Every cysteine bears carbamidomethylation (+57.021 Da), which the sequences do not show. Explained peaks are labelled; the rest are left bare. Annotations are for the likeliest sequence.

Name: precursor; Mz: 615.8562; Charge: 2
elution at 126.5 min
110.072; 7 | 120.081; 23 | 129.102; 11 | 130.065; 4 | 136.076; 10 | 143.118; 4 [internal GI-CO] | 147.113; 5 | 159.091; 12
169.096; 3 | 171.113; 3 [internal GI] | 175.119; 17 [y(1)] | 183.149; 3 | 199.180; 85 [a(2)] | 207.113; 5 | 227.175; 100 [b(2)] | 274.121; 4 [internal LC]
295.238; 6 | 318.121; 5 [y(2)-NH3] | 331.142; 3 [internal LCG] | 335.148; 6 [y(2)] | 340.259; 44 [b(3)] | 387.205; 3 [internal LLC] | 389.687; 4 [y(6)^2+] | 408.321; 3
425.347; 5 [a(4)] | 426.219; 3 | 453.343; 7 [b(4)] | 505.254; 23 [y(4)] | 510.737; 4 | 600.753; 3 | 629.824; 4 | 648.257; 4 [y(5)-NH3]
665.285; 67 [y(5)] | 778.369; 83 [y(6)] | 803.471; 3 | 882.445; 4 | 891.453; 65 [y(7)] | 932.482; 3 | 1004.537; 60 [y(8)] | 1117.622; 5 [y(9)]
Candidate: LLLLLCGICR
Assignment confidence: 99%
Chemical formula: C54H99N15O13S2; Monoisotopic mass: 1229.6988 Da; Share of listed intensity explained: 84%; Bonds covered: 8 of 9; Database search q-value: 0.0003; Source protein: Mitochondrial dynamics protein MID49 (Mief2, Q5NCS9); Protein's organism: Mus musculus; Precursor neutral mass: 1229.698 Da; Order taken from the database: G7-I8

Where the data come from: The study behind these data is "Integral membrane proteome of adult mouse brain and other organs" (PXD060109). Origin (species): Mus musculus. The enzyme used for digestion was trypsin.